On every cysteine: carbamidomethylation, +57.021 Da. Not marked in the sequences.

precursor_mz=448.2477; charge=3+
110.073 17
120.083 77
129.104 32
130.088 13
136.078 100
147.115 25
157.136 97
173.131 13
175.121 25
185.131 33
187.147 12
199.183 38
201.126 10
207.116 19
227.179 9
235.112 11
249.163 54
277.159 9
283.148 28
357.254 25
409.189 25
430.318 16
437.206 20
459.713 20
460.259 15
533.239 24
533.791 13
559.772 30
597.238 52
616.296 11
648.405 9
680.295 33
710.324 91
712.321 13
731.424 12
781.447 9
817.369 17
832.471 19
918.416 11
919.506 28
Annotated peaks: y1 147.115; y3 357.254; y6 731.424; y7 832.471; y8 919.506; y8 2+ 460.259; y9 2+ 533.791; b2 277.159; y1-H2O 129.104; y1-NH3 130.088; a2 249.163; immonium F 120.083; immonium Y 136.078
Potential peptides:
* LYFSTDMKPIK - confident
Chemical formula: C63H99N13O17S | Matched intensity: 38% | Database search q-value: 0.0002 | Protein: 3'-5' exonuclease DinG (dinG, A0AAW9K8G3) | Organism: Carnobacterium maltaromaticum | Observed mass: 1341.721 Da | Order not fixed by the main ion series: L1-Y2, D6-K8, P9-I10

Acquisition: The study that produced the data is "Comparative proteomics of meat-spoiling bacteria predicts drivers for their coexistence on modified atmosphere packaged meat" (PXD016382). Recorded for this sample: material: bacterial cells; medium: meat simulation medium; time: exponential growth phase. Digested with trypsin. Data were collected with HCD fragmentation on Q Exactive HF-X.